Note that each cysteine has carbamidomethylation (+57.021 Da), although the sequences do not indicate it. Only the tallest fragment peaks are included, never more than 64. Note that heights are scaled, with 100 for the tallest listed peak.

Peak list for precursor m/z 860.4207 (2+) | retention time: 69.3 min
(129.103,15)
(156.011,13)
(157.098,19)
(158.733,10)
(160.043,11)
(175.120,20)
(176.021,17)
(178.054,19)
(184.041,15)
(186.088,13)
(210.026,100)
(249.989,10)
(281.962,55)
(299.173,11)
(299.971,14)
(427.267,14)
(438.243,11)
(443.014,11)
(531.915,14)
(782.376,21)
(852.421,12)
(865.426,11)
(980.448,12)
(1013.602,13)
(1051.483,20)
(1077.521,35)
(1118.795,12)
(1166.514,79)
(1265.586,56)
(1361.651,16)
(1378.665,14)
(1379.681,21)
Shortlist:
1. GVGQLVDADMNKESTR, probability 99%
Chemical formula: C69H118N22O27S
Monoisotopic mass: 1718.8257 Da
Precursor error: +0.6 ppm
Explained intensity: 43%
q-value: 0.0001
Precursor neutral mass: 1718.827 Da
Order not shown by the fragments: G1-V2, G3-Q4, M10-T15
Fragment assignments: {"175.12": "y1", "865.43": "y7", "980.45": "y8", "1051.48": "y9", "1166.51": "y10", "1265.59": "y11", "1378.67": "y12", "782.38": "y14^2", "157.10": "b2", "1361.65": "y12-17", "129.10": "a2", "186.09": "internal-GQ", "299.17": "internal-GQL"}

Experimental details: The digesting enzyme was trypsin. Instrument of acquisition: Q Exactive.